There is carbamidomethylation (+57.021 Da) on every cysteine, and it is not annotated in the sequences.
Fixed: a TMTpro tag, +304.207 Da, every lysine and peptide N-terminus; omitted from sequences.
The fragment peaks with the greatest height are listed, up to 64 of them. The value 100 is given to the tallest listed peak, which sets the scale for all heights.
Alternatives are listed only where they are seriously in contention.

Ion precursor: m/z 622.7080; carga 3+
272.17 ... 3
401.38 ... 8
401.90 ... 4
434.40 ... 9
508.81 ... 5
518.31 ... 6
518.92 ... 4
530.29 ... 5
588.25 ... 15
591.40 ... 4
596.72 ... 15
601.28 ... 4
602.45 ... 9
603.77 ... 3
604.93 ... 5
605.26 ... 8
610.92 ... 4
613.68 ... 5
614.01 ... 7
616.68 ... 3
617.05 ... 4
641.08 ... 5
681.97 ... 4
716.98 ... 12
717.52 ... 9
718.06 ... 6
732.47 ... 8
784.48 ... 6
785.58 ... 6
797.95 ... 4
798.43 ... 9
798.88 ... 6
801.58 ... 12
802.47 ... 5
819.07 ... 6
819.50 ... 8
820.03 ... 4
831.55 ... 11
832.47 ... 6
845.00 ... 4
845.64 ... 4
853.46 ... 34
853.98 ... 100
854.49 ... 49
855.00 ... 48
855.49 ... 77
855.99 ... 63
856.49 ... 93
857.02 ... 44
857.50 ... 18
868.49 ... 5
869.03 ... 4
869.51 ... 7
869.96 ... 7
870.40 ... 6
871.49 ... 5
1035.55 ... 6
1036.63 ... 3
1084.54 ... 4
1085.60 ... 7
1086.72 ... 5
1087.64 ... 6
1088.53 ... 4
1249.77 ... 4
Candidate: EALGGVYAPKPR (very strong)
Formula: C73[13C]14H142N18[15N]4O22
Calculated monoisotopic mass: 1865.1020 Da
Matched intensity: 28%
Protein's organism: Streptomyces formicae
Measured neutral mass: 1865.102 Da
Order taken from the database: A2-G4, Y7-A8, P9-K10, P11-R12
Peaks accounted for:
272.17 ... 3 y2
401.38 ... 8 y4^2
401.90 ... 4 ?
434.40 ... 9 b1
508.81 ... 5 ?
518.31 ... 6 y6^2
518.92 ... 4 ?
530.29 ... 5 ?
588.25 ... 15 ?
591.40 ... 4 ?
596.72 ... 15 y8^2
601.28 ... 4 ?
602.45 ... 9 ?
603.77 ... 3 ?
604.93 ... 5 ?
605.26 ... 8 ?
610.92 ... 4 ?
613.68 ... 5 ?
614.01 ... 7 ?
616.68 ... 3 ?
617.05 ... 4 ?
641.08 ... 5 ?
681.97 ... 4 ?
716.98 ... 12 y11^2
717.52 ... 9 ?
718.06 ... 6 ?
732.47 ... 8 b5
784.48 ... 6 ?
785.58 ... 6 ?
797.95 ... 4 ?
798.43 ... 9 b10^2
798.88 ... 6 ?
801.58 ... 12 y4
802.47 ... 5 y4 M+1
819.07 ... 6 ?
819.50 ... 8 ?
820.03 ... 4 ?
831.55 ... 11 b6
832.47 ... 6 b6 M+1
845.00 ... 4 ?
845.64 ... 4 ?
853.46 ... 34 ?
853.98 ... 100 ?
854.49 ... 49 y5-H2O
855.00 ... 48 ?
855.49 ... 77 y5-NH3
855.99 ... 63 ?
856.49 ... 93 ?
857.02 ... 44 ?
857.50 ... 18 ?
868.49 ... 5 ?
869.03 ... 4 ?
869.51 ... 7 ?
869.96 ... 7 ?
870.40 ... 6 ?
871.49 ... 5 ?
1035.55 ... 6 y6
1036.63 ... 3 y6 M+1
1084.54 ... 4 ?
1085.60 ... 7 ?
1086.72 ... 5 ?
1087.64 ... 6 ?
1088.53 ... 4 ?
1249.77 ... 4 ?

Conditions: organism=Streptomyces formicae. The sample: material: whole-cell biomass; medium: SFM agar; time: 5 days growth. Peptides were generated by digestion with trypsin. Peptides were fragmented with CID and the spectra were recorded on Orbitrap Eclipse. Fragment m/z values are accurate only to about 0.5.